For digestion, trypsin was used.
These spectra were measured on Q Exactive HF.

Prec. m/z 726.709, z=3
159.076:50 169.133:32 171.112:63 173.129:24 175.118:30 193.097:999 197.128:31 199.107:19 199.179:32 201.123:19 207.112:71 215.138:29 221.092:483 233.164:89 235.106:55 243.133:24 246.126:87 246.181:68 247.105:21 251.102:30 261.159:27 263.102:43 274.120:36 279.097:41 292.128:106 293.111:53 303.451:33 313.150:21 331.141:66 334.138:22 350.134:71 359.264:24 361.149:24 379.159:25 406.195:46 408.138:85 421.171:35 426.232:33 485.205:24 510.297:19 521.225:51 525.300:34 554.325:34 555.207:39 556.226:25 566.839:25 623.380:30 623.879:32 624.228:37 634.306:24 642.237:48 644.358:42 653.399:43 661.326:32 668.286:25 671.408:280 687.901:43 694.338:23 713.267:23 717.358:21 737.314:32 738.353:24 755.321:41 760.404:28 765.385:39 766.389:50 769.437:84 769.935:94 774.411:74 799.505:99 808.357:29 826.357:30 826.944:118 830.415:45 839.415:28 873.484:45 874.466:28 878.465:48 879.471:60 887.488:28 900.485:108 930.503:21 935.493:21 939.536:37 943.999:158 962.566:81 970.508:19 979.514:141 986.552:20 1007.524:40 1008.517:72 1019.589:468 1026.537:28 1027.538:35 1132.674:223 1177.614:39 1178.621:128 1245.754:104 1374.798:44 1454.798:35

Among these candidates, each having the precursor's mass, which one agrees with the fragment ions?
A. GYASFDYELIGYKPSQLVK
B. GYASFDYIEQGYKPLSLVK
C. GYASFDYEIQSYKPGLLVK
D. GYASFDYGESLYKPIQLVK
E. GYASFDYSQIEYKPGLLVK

A
b and y ion matches: 21 for A, 14 for B, 16 for C, 12 for D and 12 for E.

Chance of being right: 99%
Identified fragments: 159.08 is int. AS, 171.11 is int. IG, 193.10 is a2, 207.11 is int. YA-CO, 215.14 is int. EL-CO, 221.09 is b2, 235.11 is int. YA, 243.13 is int. EL, 246.18 is y2, 251.10 is int. DY-CO, 263.10 is int. FD, 274.12 is b3-H2O, 279.10 is int. DY, 292.13 is b3, 293.11 is int. YE, 313.15 is int. PSQ, 350.13 is int. SFD, 359.26 is y3, 361.15 is b4-H2O, 379.16 is b4, 406.20 is int. YEL, 408.14 is int. DYE, 421.17 is int. ASFD, 426.23 is int. PSQL, 510.30 is y9++, 521.23 is int. DYEL, 525.30 is int. PSQLV, 555.21 is int. FDYE, 566.84 is y10++, 623.38 is y11++, 623.88 is y11++ M+1, 653.40 is y6-H2O, 671.41 is y6, 687.90 is y12++, 769.44 is y13++, 769.94 is y13++ M+1, 799.51 is y7, 826.94 is y14++, 900.49 is y15++, 944.00 is y16++, 962.57 is y8, 970.51 is y17-H2O++, 979.51 is y17++, 1019.59 is y9, 1132.67 is y10, 1245.75 is y11, 1374.80 is y12